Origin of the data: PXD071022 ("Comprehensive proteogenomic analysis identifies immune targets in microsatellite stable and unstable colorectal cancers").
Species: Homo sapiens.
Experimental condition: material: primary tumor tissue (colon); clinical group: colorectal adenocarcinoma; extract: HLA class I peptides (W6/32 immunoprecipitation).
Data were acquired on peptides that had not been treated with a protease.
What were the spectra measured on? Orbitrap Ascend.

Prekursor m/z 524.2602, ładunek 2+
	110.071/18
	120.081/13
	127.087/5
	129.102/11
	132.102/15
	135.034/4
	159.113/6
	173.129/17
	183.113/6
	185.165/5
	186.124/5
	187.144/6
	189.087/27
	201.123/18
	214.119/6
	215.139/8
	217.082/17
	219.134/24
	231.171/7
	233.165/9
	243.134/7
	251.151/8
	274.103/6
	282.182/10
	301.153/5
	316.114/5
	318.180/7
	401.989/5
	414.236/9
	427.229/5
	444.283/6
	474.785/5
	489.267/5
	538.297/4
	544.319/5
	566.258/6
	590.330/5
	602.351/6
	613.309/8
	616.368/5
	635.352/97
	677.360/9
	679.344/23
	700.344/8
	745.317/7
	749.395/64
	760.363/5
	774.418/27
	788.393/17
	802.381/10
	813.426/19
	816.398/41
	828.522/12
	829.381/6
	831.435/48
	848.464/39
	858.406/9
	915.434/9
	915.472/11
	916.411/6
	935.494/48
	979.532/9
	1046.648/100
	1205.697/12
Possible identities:
1. SEGPSGKWSL (very strong, 99%)
Molecular formula: C46H70N12O16
Error: +2.5 ppm
Share of listed intensity explained: 23%
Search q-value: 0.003
Source protein: Pecanex-like protein 3 (PCNX3, Q9H6A9)
Location: 1929-1938
Residues whose order the peaks leave open: S1-E2, G6-W8
Identified fragments:
m/z 132.102: y1
m/z 219.134: y2
m/z 590.330: y5
m/z 677.360: y6
m/z 774.418: y7
m/z 831.435: y8
m/z 217.082: b2
m/z 274.103: b3
m/z 829.381: b8
m/z 916.411: b9
m/z 201.123: y2-H2O
m/z 813.426: y8-H2O
m/z 189.087: a2